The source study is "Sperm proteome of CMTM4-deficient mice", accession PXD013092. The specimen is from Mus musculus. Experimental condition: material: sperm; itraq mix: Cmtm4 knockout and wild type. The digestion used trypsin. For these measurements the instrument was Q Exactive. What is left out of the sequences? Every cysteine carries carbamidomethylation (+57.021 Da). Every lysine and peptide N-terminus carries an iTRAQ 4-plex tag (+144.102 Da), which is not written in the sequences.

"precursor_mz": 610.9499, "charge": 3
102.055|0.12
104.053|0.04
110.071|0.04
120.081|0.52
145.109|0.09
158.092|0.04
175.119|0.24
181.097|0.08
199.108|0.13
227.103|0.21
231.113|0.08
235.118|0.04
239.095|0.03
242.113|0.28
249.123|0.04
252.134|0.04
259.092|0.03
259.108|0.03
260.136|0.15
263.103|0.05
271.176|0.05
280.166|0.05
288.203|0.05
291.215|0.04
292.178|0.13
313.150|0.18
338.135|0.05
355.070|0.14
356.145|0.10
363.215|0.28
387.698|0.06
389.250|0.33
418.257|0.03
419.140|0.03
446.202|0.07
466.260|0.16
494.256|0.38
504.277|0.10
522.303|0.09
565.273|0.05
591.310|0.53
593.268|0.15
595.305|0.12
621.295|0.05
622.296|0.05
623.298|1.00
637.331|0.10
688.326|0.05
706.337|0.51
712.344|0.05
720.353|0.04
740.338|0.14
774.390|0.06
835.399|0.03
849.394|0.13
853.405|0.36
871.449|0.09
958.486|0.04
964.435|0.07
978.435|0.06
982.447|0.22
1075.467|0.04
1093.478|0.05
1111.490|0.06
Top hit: FAMEPEEFDSDTLR (prob. 99%)
Mods: only the fixed ones | Formula: C77[13C]3H119N18[15N]O28S | Error: +0.8 ppm | Neutral mass: 1829.828 Da
Identified fragments:
102.055  immonium E
104.053  immonium M
120.081  immonium F
145.109  cleaved tag
158.092  y(1)-NH3
175.119  y(1)
199.108  int. EP-CO
227.103  int. EP
259.092  int. EE
263.103  int. FD
271.176  y(2)-NH3
288.203  y(2)
292.178  b(1)
338.135  int. EPE-H2O
356.145  int. EPE
363.215  b(2)
389.250  y(3)
419.140  int. DSDT
466.260  a(3)
494.256  b(3)
504.277  y(4)
591.310  y(5)
595.305  a(4)
623.298  b(4)
688.326  y(6)-H2O
706.337  y(6)
720.353  b(5)
835.399  y(7)-H2O
849.394  b(6)
853.405  y(7)
964.435  y(8)-H2O
978.435  b(7)
982.447  y(8)
1093.478  y(9)-H2O
1111.490  y(9)